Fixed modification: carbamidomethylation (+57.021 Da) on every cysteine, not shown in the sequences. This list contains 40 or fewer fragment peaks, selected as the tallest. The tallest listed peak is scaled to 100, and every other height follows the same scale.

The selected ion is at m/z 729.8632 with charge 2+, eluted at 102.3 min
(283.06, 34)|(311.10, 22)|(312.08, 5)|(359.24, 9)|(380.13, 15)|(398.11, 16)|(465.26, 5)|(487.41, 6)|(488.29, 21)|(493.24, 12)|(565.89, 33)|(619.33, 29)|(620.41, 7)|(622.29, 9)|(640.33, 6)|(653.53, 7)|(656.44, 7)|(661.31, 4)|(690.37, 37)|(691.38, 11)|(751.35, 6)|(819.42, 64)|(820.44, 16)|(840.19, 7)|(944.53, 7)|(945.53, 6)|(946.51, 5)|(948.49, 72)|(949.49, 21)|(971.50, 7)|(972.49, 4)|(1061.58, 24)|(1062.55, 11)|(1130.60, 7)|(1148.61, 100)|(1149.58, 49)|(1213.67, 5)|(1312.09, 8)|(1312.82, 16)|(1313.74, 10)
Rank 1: FYSLEEAMELVK
Estimated confidence: 99%
Could also be: none close
Bond coverage: 10 of 11; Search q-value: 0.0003; Protein match: Large ribosomal subunit protein uL1 (rplA, Q600J7); Residues: 20-31; Taxon: Mesomycoplasma hyopneumoniae; Measured neutral mass: 1457.712 Da; Order not fixed by the main ion series: V11-K12
Fragment assignments: 283.06 (a(2)) | 311.10 (b(2)) | 359.24 (y(3)) | 380.13 (b(3)-H2O) | 398.11 (b(3)) | 488.29 (y(4)) | 493.24 (b(4)-H2O) | 565.89 (y(10)-H2O(2+)) | 619.33 (y(5)) | 620.41 (y(5)+i) | 622.29 (b(5)-H2O) | 640.33 (b(5)) | 656.44 (y(11)(2+)) | 690.37 (y(6)) | 691.38 (y(6)+i) | 751.35 (b(6)-H2O) | 819.42 (y(7)) | 820.44 (y(7)+i) | 948.49 (y(8)) | 949.49 (y(8)+i) | 971.50 (b(8)) | 972.49 (b(8)+i) | 1061.58 (y(9)) | 1062.55 (y(9)+i) | 1130.60 (y(10)-H2O) | 1148.61 (y(10)) | 1149.58 (y(10)+i) | 1213.67 (b(10))

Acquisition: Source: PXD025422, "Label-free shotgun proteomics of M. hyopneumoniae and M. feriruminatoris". The study's record names Mesomycoplasma hyopneumoniae 232 and Mycoplasma feriruminatoris. Enzyme used for proteolysis: trypsin. Spectra were recorded on LTQ Orbitrap Velos using CID fragmentation. Expect fragment mass errors of up to 0.5 m/z.